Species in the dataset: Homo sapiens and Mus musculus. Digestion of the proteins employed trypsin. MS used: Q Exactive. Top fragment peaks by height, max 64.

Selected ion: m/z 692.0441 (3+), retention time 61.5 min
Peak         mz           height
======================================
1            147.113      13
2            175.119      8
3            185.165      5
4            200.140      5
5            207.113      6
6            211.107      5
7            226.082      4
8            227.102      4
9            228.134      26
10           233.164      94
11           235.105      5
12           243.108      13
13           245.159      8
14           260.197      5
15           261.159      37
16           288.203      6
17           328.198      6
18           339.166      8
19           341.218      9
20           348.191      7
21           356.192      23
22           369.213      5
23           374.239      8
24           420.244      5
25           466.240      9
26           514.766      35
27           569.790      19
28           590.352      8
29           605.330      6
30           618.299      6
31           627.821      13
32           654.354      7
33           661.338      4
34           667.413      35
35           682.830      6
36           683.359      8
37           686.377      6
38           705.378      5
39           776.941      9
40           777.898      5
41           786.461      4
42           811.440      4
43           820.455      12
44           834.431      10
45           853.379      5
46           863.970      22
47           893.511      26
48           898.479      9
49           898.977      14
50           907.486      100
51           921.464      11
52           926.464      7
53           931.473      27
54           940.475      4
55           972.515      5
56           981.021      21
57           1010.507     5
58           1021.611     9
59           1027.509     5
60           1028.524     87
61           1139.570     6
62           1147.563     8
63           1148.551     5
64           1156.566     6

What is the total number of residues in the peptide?
19 residues long.

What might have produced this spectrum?
1) LFSSSSNTTKKPEPPVNLK: 99%

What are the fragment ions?
907.486 = y17++; 233.164 = a2; 261.159 = b2; 667.413 = y6; 893.511 = y8; 228.134 = int NL; 863.970 = y16++; 981.021 = y18++; 898.977 = y17-H2O++ 13C; 147.113 = y1; 820.455 = y15++; 898.479 = y17-H2O++; 1021.611 = y9; 776.941 = y14++; 374.239 = y3; 348.191 = b3; 654.354 = y18+++; 605.330 = y17+++; 260.197 = y2; 972.515 = y18-NH3++; 200.140 = int NL-CO; 227.102 = int PE